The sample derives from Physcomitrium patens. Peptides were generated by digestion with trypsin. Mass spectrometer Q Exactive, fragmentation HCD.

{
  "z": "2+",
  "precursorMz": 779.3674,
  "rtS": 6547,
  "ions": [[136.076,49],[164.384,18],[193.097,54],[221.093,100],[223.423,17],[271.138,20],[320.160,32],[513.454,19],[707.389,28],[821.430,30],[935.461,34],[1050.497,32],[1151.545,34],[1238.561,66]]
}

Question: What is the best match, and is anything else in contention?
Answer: GYVSTDNNGGFASIR
Probability: 99%
Other contenders: none

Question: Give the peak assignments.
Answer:
136.076	imm(Y)
193.097	a2
221.093	b2
320.160	b3
707.389	y7
821.430	y8
935.461	y9
1050.497	y10
1151.545	y11
1238.561	y12

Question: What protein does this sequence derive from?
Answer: NAD(P)-binding domain-containing protein (LOC112278073, A9RF95), residues 297 to 311.

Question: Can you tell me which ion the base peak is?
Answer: At m/z 221.093 the ion is b2, which denotes the first 2 residues (GY), charge 1+.